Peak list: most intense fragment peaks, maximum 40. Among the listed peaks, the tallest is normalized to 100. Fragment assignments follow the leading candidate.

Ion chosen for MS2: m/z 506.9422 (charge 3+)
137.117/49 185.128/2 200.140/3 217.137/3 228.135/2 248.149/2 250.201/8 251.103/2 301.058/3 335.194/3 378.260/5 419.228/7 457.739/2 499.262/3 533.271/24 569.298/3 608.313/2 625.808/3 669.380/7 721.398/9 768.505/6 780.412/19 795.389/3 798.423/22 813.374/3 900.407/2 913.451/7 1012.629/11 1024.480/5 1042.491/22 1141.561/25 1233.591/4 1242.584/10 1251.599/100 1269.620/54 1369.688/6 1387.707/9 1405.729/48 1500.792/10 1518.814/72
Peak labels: 185.128 -> y1 +R[Label:13C(6)15N(4)], 419.228 -> y3 +SF, 533.271 -> y4 +N, 669.380 -> y5 +K[Label:13C(6)15N(2)], 335.194 -> y5²⁺, 798.423 -> y6 +E, 913.451 -> y7 +D, 1042.491 -> y8 +E, 1141.561 -> y9 +V, 1269.620 -> y10 +Q, 1405.729 -> y11 +K[Label:13C(6)15N(2)], 250.201 -> b2 +LK[Label:13C(6)15N(2)], 378.260 -> b3 +Q, 721.398 -> b6 +VED, 780.412 -> y6-H2O, 1024.480 -> y8-H2O, 1251.599 -> y10-H2O, 1387.707 -> y11-H2O, 1518.814 -> parent, 200.140 -> internal QV-CO, 228.135 -> internal QV
Assignment: LK[Label:13C(6)15N(2)]QVEDEK[Label:13C(6)15N(2)]NSFR[Label:13C(6)15N(4)]
Posterior probability: 99%
Molecular formula: C46[13C]18H105N11[15N]8O22
Calculated mass: 1517.8048 Da
Explained intensity: 78%
Protein: Myosin-9 (MYH9, P35579)
Species: Homo sapiens
Observed mass: 1517.805 Da

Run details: This one is from Homo sapiens. Conditions of this sample: strain: Jurkat T cells with heavy-labelled Raji B cells; material: PD-1-OST affinity-purified complexes from cell lysate; extract: Strep-Tactin affinity purification. Enzyme used for proteolysis: trypsin. The experiment used Orbitrap Fusion Lumos as its mass spectrometer. Where isotope peaks gave a fragment's charge, it was converted to its singly charged m/z.